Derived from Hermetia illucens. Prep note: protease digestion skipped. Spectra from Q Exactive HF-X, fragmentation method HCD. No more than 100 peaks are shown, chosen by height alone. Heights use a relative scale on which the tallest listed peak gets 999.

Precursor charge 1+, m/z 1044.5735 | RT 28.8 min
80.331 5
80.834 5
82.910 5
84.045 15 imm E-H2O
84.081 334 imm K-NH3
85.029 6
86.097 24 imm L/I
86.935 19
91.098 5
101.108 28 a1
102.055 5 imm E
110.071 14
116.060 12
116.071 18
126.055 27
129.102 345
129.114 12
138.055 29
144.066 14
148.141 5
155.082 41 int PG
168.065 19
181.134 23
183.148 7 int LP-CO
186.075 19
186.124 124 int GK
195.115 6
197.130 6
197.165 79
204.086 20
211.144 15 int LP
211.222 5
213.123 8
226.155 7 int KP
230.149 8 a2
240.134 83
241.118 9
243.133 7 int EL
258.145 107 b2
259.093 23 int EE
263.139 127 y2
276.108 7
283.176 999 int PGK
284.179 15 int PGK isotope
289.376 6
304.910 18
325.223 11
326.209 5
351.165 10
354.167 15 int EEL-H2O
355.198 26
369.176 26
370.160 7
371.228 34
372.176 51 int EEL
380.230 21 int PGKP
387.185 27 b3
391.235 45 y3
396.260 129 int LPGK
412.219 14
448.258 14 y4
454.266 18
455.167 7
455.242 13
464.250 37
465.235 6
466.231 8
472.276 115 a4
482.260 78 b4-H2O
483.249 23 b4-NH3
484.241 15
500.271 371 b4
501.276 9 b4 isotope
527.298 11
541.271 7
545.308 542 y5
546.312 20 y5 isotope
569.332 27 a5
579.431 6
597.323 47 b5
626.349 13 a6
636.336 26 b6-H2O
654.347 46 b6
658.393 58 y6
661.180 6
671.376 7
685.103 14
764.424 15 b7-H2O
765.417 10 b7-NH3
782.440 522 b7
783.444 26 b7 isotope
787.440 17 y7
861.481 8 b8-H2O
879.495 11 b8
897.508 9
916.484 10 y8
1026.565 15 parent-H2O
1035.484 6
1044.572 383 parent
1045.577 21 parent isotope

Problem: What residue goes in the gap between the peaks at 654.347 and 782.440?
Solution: Gap 128.093: lysine (K), residue mass 128.095.

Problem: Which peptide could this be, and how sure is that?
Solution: KEELPGKPF
Certainty: near certain

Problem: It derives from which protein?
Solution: Pupal cuticle protein Edg-78E (HERILL_LOCUS13155, A0A7R8V147), residues 122 to 130.

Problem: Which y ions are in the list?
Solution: y2, y3, y4, y5, y6, y7 and y8.

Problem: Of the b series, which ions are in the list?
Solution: b2, b3, b4, b5, b6, b7 and b8.

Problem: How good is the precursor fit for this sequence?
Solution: The calculated value is m/z 1044.5724, and the resulting error is +1.0 ppm.